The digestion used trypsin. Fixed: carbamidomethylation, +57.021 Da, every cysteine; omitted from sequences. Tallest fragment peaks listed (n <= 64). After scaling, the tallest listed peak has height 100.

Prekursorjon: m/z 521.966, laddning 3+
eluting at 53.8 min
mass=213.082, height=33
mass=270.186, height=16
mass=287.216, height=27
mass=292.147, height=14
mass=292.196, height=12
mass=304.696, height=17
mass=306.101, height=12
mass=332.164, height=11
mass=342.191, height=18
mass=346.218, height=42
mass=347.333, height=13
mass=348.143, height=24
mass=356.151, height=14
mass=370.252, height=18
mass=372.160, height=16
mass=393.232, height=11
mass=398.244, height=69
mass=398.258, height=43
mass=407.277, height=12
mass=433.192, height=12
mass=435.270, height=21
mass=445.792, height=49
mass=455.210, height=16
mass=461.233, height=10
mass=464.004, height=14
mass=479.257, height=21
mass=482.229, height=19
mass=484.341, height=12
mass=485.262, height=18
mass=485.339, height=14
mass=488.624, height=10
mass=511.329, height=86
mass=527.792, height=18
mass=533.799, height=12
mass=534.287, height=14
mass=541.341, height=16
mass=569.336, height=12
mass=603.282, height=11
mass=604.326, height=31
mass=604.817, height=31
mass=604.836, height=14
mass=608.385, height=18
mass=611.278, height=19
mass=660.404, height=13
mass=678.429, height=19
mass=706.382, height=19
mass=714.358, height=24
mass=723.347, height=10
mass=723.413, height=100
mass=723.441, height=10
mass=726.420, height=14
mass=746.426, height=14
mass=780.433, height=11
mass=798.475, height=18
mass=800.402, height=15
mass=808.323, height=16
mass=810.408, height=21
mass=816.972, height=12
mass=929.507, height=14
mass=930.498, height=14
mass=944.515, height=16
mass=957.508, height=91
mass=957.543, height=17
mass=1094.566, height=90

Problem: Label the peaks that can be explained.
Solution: 723.413 = b6+, 957.508 = b8+, 1094.566 = b9+, 511.329 = b4+, 398.244 = b3+, 604.326 = b10++, 479.257 = b8++, 435.270 = int. AHLL, 678.429 = y6+, 706.382 = b6-NH3+, 370.252 = a3+, 608.385 = b5+, 304.696 = b5++, 270.186 = b2+, 929.507 = a8+

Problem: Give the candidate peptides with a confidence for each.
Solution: RIQIPDYAHLLPK, probability 0.99

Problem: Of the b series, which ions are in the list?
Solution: b2, b3, b4, b5, b6, b8, b9 and b10.

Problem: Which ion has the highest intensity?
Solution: At m/z 723.413: b6+, corresponding to the first 6 residues (RIQIPD), charge 1+.